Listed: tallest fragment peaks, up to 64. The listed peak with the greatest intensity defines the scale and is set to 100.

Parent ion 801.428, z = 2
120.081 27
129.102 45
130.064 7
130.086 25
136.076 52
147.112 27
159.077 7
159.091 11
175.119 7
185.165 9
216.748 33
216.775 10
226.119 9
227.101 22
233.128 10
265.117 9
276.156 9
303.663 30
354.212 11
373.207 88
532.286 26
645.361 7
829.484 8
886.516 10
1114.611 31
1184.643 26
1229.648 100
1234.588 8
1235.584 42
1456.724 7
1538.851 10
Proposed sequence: RFLDLLAGIDDPEK, secure
Chemical formula: C72H116N18O23 | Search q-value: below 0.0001 | From protein: GMP synthase [glutamine-hydrolyzing] (guaA, Q8DU81) | Residues: 288-301 | Precursor neutral mass: 1600.841 Da
Ions assigned: y(1) = 147.11, y(2) = 276.16, y(3) = 373.21, b(4) = 532.29, b(5) = 645.36, b(7) = 829.48, b(8) = 886.52, b(10) = 1114.61, b(11) = 1229.65, y(1)-H2O = 129.10, y(1)-NH3 = 130.09, int PE = 227.10, immonium F = 120.08

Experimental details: The sample analysed here came from Streptococcus mutans serotype C. Experimental condition: material: cytoplasmic membrane; medium: Terleckyj defined medium; genotype: wild type. The proteins had been digested by trypsin. Acquisition was done on Q Exactive HF.